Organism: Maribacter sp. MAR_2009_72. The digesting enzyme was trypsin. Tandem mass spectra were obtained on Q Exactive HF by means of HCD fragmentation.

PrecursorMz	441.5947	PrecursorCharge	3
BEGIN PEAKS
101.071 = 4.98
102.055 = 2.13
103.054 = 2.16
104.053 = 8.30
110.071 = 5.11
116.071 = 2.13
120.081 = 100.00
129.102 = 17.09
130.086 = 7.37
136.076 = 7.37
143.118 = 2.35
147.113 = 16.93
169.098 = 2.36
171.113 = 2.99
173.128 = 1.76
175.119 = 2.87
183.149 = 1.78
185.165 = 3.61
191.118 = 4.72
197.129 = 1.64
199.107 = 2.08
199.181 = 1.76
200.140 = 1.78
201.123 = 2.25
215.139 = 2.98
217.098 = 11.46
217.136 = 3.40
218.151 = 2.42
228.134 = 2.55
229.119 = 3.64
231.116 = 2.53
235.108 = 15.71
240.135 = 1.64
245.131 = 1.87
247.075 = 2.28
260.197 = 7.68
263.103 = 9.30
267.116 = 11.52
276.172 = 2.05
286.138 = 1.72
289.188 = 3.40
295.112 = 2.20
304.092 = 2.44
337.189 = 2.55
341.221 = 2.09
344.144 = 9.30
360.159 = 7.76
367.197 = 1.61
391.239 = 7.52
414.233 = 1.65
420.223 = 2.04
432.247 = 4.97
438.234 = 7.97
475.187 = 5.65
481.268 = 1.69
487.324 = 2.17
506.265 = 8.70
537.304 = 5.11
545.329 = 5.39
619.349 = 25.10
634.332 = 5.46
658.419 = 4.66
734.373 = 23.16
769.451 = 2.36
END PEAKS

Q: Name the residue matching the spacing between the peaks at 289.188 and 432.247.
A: The residue mass of glutamate (E) with methylation is 143.058, which matches the gap of 143.059.

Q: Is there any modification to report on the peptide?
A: Yes, the peptide has methylation on E10.

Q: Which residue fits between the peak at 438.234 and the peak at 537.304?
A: They sit 99.070 apart, and that matches valine (V) (residue mass 99.068).

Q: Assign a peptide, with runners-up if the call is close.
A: TPPAAVQLLE(me)AAK (very likely)

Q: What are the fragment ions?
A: 101.07 = Imm-Q | 129.10 = y1-H2O | 130.09 = y1-NH3 | 147.11 = y1 | 171.11 = a2 | 199.11 = b2 | 200.14 = y2-H2O | 201.12 = y2-NH3 | 218.15 = y2 | 289.19 = y3 | 367.20 = b4 | 414.23 = y4-H2O | 420.22 = b5-H2O | 432.25 = y4 | 438.23 = b5 | 537.30 = b6 | 545.33 = y5 | 658.42 = y6 | 769.45 = y7-NH3

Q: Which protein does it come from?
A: Large ribosomal subunit protein uL11 (rplK, A0A223V7C8, Maribacter cobaltidurans), residues 72 to 84.

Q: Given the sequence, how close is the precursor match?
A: Computed m/z 441.5941, giving +1.3 ppm error.

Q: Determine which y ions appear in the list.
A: y1, y2, y3, y4, y5 and y6.

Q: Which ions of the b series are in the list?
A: b2, b4, b5 and b6.